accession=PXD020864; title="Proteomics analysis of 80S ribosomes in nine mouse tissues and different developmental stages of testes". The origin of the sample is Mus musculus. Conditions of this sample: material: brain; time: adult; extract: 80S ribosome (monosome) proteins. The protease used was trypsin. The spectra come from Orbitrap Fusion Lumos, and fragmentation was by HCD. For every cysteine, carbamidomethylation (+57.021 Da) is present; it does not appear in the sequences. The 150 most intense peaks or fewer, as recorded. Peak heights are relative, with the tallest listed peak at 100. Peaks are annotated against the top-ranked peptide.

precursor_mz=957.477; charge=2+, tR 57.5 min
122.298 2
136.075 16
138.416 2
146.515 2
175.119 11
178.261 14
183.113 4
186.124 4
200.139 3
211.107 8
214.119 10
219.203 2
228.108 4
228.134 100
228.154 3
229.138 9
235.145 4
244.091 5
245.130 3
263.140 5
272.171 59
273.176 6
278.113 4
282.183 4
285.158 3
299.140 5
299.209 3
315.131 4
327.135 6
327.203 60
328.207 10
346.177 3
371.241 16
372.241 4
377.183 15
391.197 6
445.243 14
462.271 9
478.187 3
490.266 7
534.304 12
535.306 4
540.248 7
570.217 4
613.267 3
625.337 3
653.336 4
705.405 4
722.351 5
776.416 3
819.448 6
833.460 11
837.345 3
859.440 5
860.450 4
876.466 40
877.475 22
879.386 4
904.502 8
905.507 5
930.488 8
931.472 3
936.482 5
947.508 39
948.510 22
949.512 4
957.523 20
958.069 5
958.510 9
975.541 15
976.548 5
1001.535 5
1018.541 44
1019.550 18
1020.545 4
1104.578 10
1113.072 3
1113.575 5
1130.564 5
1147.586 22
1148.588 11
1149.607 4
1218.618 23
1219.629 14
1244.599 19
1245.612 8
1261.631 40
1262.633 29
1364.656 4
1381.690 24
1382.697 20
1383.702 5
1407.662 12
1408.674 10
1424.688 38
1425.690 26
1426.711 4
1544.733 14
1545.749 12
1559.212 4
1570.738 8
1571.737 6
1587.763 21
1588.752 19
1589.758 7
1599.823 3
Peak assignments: b2 228.134; b3 327.203; y2 272.171; y9 1018.541; y7 876.466; y11 1261.631; y8 947.508; y12 1424.688; y11 isotope 1262.633; y12 isotope 1425.690; y10 1147.586; y8 isotope 948.510; y7 isotope 877.475; y13 1587.763; y11-NH3 1244.599; y9 isotope 1019.550; y3 371.241; imm. Y 136.075; int(NVY) 377.183; y12-NH3 1407.662; y4 534.304; y1 175.119; y10 isotope 1148.588; y12-NH3 isotope 1408.674; int(NV) 214.119; b3 isotope 328.207; b2 isotope 229.138; a4 462.271; y8-NH3 930.488; y13-NH3 1570.738; b2-NH3 211.107; y11-NH3 isotope 1245.612; b4 490.266; int(NVYY) 540.248; y6 819.448; int(YY) 327.135; y2 isotope 273.176; y13-NH3 isotope 1571.737; y10-NH3 1130.564; int(YY-CO) 299.140; y7-NH3 859.440; int(NE) 244.091; int(VY) 263.140; y5 705.405; y4 isotope 535.306; int(VY-CO) 235.145; int(YN) 278.113; b5 653.336; int(NEA) 315.131; y9 2nd isotope 1020.545; y8 2nd isotope 949.512; y7-NH3 isotope 860.450; int(NV-CO) 186.124; y3 isotope 372.241; int(YYNE) 570.217; b7-NH3 879.386; a2 200.139; a3 299.209; a5 625.337
Candidate: INVYYNEAAGNK[+43.0058]YVPR [0.90]
PTMs: carbamylation on K12; Matched intensity: 72%; Bond coverage: 14 of 15; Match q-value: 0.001; Neutral mass: 1912.939 Da; Residues the ladder does not order: I1-N2